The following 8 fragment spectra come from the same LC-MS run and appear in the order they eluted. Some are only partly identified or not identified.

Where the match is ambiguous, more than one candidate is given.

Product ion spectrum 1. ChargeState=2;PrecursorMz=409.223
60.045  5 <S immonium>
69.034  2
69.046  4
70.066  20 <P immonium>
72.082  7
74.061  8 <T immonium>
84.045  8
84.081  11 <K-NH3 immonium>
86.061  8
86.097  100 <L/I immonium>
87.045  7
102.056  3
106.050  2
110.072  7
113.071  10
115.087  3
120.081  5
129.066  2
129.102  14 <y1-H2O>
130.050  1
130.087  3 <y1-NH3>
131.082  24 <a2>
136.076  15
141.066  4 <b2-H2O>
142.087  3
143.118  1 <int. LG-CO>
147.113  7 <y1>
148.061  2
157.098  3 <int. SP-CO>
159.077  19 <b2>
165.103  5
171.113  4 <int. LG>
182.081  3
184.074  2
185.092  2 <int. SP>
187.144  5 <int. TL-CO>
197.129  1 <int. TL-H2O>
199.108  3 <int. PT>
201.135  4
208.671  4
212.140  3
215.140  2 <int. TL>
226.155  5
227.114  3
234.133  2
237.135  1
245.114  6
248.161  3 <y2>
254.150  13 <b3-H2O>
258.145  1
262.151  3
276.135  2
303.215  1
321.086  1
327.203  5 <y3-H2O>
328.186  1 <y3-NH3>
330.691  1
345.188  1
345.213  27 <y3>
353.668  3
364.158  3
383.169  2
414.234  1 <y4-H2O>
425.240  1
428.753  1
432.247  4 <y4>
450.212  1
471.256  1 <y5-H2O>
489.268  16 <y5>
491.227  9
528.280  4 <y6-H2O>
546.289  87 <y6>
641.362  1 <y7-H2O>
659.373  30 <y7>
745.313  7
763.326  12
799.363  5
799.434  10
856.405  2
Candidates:
1. GTLGGSPTK, probability 99%
PTMs: none
Monoisotopic mass: 816.4341 Da
Cleavages seen: 7 of 8
From protein: Centrosomal protein of 164 kDa (CEP164, Q9UPV0)

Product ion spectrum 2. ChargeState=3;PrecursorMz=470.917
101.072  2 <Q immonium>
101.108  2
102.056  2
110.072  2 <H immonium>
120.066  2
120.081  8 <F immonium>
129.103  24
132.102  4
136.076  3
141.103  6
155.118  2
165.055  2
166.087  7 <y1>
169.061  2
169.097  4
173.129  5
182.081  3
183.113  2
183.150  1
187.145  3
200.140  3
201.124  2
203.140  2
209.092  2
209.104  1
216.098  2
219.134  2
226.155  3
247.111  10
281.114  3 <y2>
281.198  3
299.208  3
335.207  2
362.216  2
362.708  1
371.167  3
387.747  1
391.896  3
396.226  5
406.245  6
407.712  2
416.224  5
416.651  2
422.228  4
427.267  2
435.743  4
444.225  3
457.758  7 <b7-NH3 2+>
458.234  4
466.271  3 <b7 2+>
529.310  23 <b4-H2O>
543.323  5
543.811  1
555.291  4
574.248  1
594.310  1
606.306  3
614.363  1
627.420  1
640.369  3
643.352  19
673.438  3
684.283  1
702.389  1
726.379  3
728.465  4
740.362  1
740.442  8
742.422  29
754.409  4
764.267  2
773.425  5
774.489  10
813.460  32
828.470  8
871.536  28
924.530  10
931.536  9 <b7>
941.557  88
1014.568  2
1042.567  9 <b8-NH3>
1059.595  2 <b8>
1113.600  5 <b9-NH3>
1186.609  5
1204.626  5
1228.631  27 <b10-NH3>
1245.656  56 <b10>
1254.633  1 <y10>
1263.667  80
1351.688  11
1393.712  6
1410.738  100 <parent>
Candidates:
1. RPRHLRDQADF, probability 99%
PTMs: none
Monoisotopic mass: 1409.7276 Da
Cleavages seen: 5 of 10
From protein: Myosin-14 (MYH14, Q7Z406)
Looks chimeric with: KAVNPGRSL [z=2] - y1 132.102, b2 200.140, y2 219.134, b3 299.208, y6 643.352, y7 742.422, y8 813.460

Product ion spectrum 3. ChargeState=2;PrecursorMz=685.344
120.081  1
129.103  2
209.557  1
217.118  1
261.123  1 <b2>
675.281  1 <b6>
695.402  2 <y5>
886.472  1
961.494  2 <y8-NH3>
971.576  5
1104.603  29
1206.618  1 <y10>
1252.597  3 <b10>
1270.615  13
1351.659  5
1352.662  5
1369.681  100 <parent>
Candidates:
1. YPMPADQRRHV, probability 90%
PTMs: none
Monoisotopic mass: 1368.6721 Da
Cleavages seen: 4 of 10
From protein: Activating molecule in BECN1-regulated autophagy protein 1 (AMBRA1, Q9C0C7)

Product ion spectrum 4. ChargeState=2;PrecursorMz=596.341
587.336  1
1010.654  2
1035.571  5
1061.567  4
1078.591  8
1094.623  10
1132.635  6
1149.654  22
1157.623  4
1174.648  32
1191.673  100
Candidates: no confident match

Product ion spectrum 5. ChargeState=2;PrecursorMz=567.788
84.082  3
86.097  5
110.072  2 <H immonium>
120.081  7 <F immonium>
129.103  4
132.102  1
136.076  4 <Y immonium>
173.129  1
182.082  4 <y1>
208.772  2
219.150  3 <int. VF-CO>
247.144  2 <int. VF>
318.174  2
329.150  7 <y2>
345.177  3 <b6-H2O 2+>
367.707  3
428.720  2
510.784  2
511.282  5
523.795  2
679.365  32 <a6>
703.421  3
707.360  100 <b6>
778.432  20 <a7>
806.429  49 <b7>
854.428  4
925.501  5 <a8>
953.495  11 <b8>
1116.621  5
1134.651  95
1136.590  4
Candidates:
1. TQRSPHVFY, probability 90%
PTMs: none
Monoisotopic mass: 1133.5618 Da
Cleavages seen: 3 of 8
From protein: Ubiquitin carboxyl-terminal hydrolase 9X (USP9X, Q93008)

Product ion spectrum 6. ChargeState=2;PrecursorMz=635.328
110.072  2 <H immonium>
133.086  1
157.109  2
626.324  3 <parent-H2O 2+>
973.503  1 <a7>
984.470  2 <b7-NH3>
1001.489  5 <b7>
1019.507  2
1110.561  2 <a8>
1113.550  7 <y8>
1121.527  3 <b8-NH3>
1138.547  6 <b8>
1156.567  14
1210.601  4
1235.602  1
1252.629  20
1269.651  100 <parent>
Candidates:
1. RPFWREEHI, probability 90%
PTMs: none
Monoisotopic mass: 1268.6414 Da
Cleavages seen: 3 of 8
From protein: L-amino-acid oxidase (IL4I1, Q96RQ9)

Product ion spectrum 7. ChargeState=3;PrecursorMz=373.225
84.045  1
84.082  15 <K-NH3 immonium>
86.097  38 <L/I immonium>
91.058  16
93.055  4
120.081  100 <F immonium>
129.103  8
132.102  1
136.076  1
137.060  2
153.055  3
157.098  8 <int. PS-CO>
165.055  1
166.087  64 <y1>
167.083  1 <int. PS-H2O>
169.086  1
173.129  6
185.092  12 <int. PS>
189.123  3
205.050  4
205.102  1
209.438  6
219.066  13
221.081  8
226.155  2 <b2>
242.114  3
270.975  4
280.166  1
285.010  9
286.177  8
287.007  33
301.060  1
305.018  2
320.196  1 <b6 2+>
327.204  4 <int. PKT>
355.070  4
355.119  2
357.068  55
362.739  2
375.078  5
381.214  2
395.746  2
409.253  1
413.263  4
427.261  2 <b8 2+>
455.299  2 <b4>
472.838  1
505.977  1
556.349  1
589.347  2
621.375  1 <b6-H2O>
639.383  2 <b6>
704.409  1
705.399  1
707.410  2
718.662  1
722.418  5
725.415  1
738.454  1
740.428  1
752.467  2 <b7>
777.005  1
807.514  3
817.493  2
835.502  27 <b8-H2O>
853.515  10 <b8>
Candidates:
1. KPKTPSLTVF, probability 99%
PTMs: none
Monoisotopic mass: 1116.6543 Da
Cleavages seen: 6 of 9
From protein: DNA-directed RNA polymerase II subunit RPB1 (POLR2A, P24928)

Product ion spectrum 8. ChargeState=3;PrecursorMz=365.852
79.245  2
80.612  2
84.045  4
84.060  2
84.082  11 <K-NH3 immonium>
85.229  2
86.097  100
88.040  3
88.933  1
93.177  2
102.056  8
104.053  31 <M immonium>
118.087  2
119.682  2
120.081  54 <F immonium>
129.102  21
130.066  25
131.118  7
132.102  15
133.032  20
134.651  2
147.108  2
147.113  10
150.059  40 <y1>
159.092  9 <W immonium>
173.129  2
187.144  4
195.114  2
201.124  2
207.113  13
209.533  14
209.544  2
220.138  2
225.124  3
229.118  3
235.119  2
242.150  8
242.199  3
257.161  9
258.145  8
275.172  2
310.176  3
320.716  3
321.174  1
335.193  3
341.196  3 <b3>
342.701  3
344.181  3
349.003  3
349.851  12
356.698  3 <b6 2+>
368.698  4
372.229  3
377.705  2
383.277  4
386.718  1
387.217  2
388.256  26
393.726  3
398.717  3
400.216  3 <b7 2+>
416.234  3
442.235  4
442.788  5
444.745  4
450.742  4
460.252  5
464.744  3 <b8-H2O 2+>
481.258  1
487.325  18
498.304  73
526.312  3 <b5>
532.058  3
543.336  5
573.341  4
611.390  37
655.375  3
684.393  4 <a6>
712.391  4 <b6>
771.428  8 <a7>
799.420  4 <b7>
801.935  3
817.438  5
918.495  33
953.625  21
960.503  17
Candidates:
1. SPRKGWSFM, probability 99%
PTMs: none
Monoisotopic mass: 1094.5331 Da
Cleavages seen: 5 of 8
From protein: Procollagen-lysine,2-oxoglutarate 5-dioxygenase 2 (PLOD2, O00469)

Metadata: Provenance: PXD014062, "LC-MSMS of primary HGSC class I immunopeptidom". The sample material stems from Homo sapiens. Experimental condition: material: ovarian tumor tissue; clinical group: high-grade serous ovarian carcinoma; extract: MHC class I immunoprecipitated peptides (W6/32). Keep in mind that nobody digested this sample with a protease before measuring it. Data were collected on Q Exactive HF.